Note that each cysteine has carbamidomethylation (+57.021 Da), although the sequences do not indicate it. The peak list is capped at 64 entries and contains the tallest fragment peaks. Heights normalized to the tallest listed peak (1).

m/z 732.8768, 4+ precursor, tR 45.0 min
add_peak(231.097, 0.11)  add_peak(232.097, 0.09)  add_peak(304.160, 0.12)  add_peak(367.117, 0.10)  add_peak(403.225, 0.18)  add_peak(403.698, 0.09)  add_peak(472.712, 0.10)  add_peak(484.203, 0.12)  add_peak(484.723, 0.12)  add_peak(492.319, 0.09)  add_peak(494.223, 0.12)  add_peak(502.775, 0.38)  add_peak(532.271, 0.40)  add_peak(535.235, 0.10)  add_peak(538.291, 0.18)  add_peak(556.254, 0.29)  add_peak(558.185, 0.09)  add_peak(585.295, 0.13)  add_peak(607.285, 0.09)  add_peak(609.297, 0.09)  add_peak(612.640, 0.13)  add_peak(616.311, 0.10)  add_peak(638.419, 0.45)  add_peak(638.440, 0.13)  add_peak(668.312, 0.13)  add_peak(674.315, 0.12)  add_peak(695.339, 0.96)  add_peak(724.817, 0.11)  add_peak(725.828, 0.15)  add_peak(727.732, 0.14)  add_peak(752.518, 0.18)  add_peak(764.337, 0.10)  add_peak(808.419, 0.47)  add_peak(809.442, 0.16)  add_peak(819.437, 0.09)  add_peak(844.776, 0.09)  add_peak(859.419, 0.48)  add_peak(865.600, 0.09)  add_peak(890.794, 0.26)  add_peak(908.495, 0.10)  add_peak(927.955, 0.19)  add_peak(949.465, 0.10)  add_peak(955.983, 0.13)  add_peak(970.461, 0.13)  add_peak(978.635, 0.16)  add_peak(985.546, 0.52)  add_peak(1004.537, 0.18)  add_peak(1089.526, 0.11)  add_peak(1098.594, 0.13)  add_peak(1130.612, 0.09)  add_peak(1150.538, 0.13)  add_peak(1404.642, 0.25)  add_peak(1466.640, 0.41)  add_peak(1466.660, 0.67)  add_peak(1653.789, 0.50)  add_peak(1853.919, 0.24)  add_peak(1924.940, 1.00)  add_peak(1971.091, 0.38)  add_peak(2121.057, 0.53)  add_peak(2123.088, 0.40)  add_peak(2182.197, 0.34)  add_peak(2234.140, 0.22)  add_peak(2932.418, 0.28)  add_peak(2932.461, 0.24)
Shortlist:
  VCHSLHAYFIRPGDVTAPVLYEVER | probable
Mods: only the fixed ones; Chemical formula: C133H202N36O37S; Monoisotopic mass: 2927.4752 Da; Protein match: Acyl-CoA thioesterase 2 (CCNA_03764, A0A0H3CDZ4); Species: Caulobacter vibrioides; Neutral mass: 2927.478 Da; Residues the ladder does not order: V1-H3, S4-Y8, F9-D14, V15-T16, P18-V19, E24-R25
Peak assignments: 1924.940: b17, 695.339: y5, 2121.057: b19, 1653.789: b14, 808.419: y6, 532.271: y4, 502.775: y8++, 1853.919: b16, 2234.140: b20, 1004.537: y8, 538.291: y9++, 403.225: y3, 304.160: y2, 484.723: b8++, 844.776: y22+++

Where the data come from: Sample origin: Caulobacter vibrioides NA1000. Sample details: strain: NA1000; material: whole cells. The protease used was trypsin. Which instrument? timsTOF Pro.